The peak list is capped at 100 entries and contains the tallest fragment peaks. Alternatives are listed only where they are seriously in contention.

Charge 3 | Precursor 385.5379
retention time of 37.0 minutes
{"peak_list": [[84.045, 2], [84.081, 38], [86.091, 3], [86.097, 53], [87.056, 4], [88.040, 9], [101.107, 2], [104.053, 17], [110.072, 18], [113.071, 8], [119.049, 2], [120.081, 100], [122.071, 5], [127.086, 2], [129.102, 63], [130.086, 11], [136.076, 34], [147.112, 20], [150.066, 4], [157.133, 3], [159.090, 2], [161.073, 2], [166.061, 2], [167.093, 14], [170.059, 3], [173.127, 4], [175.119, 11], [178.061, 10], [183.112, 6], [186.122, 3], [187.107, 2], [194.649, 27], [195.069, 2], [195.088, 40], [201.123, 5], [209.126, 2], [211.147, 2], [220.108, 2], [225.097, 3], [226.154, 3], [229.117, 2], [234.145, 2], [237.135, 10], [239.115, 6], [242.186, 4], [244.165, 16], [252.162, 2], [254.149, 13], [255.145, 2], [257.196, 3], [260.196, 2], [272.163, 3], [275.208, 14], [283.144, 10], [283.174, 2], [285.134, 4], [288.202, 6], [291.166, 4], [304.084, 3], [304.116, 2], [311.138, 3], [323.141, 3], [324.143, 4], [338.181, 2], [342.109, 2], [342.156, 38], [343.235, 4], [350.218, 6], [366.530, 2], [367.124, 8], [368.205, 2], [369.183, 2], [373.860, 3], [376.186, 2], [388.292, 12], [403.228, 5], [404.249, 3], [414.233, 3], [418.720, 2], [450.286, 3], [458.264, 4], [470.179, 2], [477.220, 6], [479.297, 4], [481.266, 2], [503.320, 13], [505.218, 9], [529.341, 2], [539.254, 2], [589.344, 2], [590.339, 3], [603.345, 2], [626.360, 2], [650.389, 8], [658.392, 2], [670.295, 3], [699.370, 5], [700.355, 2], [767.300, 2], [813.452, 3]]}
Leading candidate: GHFYFDLKK [confident]
Mods: none
Calculated mass: 1153.5920 Da
Bonds covered: 8 of 8
Precursor neutral mass: 1153.592 Da
Residues whose order the peaks leave open: none
Interpreted peaks:
imm. F: 120.081
y1-H2O: 129.102
imm. L/I: 86.097
b2: 195.088
b3: 342.156
imm. K-NH3: 84.081
imm. Y: 136.076
y3++: 194.649
y1: 147.112
imm. H: 110.072
y2: 275.208
a2: 167.093
y4: 503.320
y3: 388.292
y1-NH3: 130.086
internal FY-CO: 283.144
imm. D: 88.040
b4: 505.218
y5: 650.389
a4: 477.220
internal DL-CO: 201.123
b3-H2O: 324.143
internal LK: 242.186
internal HF: 285.134
y2-H2O: 257.196
y6: 813.452
internal FY: 311.138
imm. K: 101.107
internal FDL: 376.186
internal YFDL: 539.254
internal DL: 229.117
y4++: 252.162
y8+++: 366.530

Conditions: Derived from Maribacter sp. MAR_2009_72. Recorded for this sample: strain: MAR_2009_72 (DSM 29384); material: cells; medium: HaHa_100V with 0.3 g/L casamino acids; treatment: galactose; dose: 2 g/L; time: harvest at OD600 0.25. enzyme=trypsin. Data were collected with HCD fragmentation on Q Exactive HF.